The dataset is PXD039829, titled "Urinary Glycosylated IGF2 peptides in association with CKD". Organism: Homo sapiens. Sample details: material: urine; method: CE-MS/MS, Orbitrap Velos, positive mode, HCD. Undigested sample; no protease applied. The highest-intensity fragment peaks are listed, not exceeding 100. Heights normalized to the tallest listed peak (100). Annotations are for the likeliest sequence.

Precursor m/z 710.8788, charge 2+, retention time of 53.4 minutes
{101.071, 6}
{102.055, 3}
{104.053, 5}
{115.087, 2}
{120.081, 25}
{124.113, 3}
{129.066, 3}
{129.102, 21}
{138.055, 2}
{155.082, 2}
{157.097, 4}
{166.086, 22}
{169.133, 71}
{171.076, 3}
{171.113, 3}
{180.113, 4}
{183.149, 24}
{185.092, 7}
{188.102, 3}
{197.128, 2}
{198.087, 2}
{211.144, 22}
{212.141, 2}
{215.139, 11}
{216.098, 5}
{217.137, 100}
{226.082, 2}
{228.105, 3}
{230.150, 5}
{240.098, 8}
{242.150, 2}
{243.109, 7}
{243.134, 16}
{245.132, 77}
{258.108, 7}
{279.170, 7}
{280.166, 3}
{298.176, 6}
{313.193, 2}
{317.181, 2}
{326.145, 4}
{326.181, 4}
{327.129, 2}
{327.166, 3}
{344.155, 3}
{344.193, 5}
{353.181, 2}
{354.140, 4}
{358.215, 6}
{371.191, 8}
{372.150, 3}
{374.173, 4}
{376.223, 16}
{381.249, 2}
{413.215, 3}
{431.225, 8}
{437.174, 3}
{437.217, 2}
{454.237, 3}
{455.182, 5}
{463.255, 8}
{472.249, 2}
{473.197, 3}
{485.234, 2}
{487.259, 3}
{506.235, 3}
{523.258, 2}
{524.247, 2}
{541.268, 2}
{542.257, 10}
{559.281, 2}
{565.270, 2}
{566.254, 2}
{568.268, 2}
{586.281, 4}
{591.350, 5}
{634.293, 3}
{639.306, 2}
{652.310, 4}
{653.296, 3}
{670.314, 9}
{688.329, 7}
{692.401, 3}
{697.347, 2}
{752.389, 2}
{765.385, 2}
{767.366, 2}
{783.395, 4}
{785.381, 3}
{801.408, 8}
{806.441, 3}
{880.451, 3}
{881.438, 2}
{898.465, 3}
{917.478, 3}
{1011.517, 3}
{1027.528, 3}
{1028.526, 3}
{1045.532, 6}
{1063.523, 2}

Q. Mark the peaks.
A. y(1) = 166.086; y(2) = 279.170; y(3) = 376.223; y(4) = 463.255; y(5) = 591.350; y(6) = 692.401; y(7) = 806.441; b(2) = 245.132; b(3) = 358.215; b(4) = 487.259; b(9) = 1045.532; y(8)-NH3 = 917.478; b(9)-H2O = 1027.528; a(2) = 217.137; int(SP-CO) = 157.097; int(PL-CO) = 183.149; int(SP) = 185.092; int(NT-CO) = 188.102; int(NT-H2O) = 198.087; int(PL) = 211.144; int(IE-CO) = 215.139; int(NT) = 216.098; int(TK) = 230.150; int(EQ-H2O) = 240.098; int(QN) = 243.109; int(IE) = 243.134; int(EQ) = 258.108; int(SPL-H2O) = 280.166; int(SPL) = 298.176; int(TKS) = 317.181; int(QNT-H2O) = 326.145; int(NTK-H2O) = 326.181; int(QNT) = 344.155; int(NTK) = 344.193; int(IEQ-H2O) = 353.181; int(EQN-H2O) = 354.140; int(IEQ) = 371.191; int(EQN) = 372.150; int(MIE) = 374.173; int(NTKS) = 431.225; int(QNTK) = 472.249; int(EQNT) = 473.197; int(IEQN) = 485.234; imm(Q) = 101.071; imm(E) = 102.055; imm(M) = 104.053; imm(F) = 120.081; b(9)-H2O+i = 1028.526

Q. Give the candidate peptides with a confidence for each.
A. LMIEQNTKSPLF [99%]